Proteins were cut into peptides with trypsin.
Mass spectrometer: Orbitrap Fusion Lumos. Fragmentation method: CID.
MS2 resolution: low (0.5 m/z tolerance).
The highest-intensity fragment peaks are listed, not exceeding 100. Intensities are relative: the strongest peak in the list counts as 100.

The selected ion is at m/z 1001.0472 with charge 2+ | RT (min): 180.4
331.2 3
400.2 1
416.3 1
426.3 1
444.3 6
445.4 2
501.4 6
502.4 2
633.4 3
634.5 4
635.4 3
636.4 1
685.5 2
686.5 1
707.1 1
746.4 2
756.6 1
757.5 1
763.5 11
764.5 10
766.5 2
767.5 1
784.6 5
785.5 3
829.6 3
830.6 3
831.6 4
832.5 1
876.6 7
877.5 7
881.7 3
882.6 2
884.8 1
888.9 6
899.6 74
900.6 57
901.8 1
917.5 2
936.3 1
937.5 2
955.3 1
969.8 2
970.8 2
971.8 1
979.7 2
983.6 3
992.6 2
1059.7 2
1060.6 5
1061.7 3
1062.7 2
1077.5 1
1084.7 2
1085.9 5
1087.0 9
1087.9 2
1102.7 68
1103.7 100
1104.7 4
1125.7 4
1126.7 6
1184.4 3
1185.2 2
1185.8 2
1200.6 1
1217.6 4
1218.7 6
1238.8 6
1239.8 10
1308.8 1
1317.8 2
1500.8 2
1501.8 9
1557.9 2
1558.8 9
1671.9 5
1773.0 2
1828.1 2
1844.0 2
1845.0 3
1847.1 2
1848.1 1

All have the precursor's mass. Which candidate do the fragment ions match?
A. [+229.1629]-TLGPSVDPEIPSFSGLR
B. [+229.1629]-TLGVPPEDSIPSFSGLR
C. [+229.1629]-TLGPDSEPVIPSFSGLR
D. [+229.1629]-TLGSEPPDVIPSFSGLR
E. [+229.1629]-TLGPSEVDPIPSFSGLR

Answer: A, [+229.1629]-TLGPSVDPEIPSFSGLR. Matched b and y ions by option: 14 for A, 9 for B, 9 for C, 10 for D and 10 for E.

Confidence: firm
Assignments:
* 331.2 = b1
* 444.3 = b2
* 445.4 = b2+i
* 501.4 = b3
* 502.4 = b3+i
* 685.5 = b5
* 686.5 = b5+i
* 763.5 = y7
* 784.6 = b6
* 876.6 = y8
* 881.7 = b7-18
* 882.6 = b7-18+i
* 899.6 = b7
* 1102.7 = y10
* 1125.7 = b9
* 1217.6 = y11
* 1238.8 = b10
* 1317.8 = b11-18
* 1500.8 = y14
* 1557.9 = y15